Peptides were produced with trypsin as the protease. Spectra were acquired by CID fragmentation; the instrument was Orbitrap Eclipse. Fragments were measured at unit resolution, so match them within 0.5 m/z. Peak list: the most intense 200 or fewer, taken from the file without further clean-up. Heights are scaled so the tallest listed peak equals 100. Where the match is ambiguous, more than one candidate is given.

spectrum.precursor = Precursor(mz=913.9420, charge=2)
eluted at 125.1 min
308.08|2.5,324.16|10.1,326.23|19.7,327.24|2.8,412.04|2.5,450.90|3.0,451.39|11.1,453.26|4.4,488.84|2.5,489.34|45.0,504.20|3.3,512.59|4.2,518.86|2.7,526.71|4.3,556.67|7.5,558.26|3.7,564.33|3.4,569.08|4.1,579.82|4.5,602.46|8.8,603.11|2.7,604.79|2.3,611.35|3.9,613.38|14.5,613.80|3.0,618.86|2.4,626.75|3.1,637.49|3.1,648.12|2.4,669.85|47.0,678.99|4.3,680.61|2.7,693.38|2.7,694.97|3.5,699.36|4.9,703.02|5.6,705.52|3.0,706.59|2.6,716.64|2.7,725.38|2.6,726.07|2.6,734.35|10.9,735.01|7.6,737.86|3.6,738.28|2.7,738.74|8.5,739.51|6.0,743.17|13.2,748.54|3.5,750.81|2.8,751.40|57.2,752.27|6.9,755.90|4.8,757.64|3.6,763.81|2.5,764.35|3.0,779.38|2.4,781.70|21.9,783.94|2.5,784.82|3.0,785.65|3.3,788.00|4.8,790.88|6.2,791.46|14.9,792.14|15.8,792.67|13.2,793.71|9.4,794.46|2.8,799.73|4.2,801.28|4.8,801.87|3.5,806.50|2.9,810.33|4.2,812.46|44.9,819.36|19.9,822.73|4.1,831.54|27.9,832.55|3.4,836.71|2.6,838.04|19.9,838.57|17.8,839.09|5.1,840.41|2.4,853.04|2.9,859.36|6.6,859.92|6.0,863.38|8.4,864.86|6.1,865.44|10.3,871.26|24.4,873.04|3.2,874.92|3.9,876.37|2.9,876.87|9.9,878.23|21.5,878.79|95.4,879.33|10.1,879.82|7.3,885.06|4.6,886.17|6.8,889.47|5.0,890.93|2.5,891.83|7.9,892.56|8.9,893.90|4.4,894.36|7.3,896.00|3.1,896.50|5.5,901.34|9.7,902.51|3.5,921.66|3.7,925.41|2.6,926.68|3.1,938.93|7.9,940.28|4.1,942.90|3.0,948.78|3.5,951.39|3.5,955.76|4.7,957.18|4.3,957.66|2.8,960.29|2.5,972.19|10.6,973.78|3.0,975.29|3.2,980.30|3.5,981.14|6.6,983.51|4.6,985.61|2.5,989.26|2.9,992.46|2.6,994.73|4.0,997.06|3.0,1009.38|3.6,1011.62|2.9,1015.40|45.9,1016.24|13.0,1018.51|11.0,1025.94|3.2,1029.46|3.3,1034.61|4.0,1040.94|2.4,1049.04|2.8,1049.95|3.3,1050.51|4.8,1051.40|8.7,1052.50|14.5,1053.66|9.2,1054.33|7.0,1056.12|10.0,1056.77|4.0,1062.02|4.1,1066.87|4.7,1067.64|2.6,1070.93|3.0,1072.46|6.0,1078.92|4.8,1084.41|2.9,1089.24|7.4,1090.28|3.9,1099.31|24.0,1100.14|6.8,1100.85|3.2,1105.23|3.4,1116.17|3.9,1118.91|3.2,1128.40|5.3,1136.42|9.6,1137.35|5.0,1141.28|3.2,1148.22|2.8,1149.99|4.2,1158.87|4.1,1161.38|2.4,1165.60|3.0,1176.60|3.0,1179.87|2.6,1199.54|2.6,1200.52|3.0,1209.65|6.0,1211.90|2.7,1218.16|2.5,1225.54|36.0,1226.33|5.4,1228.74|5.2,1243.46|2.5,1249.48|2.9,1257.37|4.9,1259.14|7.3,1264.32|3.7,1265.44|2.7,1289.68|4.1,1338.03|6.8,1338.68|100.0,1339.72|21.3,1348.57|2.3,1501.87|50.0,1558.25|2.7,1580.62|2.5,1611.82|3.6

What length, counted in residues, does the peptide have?
Length: 12 residues.

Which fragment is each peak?
y2: 326.23
y3: 489.34
y4: 602.46
y6: 812.46
b5: 901.34
b6: 1015.40
b8: 1225.54
b9: 1338.68
b10: 1501.87
a2: 451.39
a3: 611.35
b5 isotope: 902.51
b6 isotope: 1016.24
b9 isotope: 1339.72

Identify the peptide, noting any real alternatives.
(+304.21)-SSC(+57.02)VYNPIIYC(+57.02)F
Match confidence: high

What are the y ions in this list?
y2, y3, y4 and y6.

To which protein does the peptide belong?
Short-wave-sensitive opsin 1 (Opn1sw, P51491), residues 292 to 303.

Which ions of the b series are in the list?
b5, b6, b8, b9 and b10.

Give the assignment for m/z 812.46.
The signal at m/z 812.46 corresponds to y6, namely the last 6 residues (PIIYCF), charge 1+.